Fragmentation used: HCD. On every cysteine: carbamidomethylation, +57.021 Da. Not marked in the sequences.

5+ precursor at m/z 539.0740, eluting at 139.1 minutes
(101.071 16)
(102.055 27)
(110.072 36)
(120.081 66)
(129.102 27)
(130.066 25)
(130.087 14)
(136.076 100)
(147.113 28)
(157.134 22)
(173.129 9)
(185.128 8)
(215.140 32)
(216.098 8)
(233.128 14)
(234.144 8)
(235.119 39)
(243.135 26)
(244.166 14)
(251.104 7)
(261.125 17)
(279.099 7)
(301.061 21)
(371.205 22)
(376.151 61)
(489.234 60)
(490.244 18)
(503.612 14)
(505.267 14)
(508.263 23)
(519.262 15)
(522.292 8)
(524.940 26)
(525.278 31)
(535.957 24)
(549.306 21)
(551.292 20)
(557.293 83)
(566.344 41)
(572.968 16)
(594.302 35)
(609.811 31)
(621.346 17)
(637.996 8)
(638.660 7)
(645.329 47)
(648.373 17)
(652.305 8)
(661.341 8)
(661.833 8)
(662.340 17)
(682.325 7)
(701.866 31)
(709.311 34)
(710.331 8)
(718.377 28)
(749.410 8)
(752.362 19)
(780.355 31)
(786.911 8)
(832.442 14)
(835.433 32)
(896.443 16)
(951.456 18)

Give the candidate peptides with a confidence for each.
LPYDYGALEPHINAQIM[Oxidation]QLHHSK, 0.99

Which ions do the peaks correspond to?
imm. Y: 136.076
y14^3: 557.293
int. PYD: 376.151
b4: 489.234
int. PH: 235.119
imm. H: 110.072
b6: 709.311
y14^2: 835.433
int. LE-CO: 215.140
y13^3 isotope: 525.278
b7: 780.355
y1: 147.113
y12^2: 718.377
imm. E: 102.055
y1-H2O: 129.102
y13^3: 524.940
int. LE: 243.135
y4: 508.263
int. AL-CO: 157.134
y3: 371.205
a7: 752.362
y4-H2O: 490.244
y5: 621.346
int. PY: 261.125
y7: 896.443
imm. Q: 101.071
y7-CH4SO: 832.442
y8^2: 505.267
y1-NH3: 130.087
int. PY-CO: 233.128
b5: 652.305
y16^3: 637.996
int. PHINAQ: 661.341
y2: 234.144
y11^2: 661.833
y13^2: 786.911
y6: 749.410
int. AL: 185.128
int. YD-CO: 251.104
int. YD: 279.099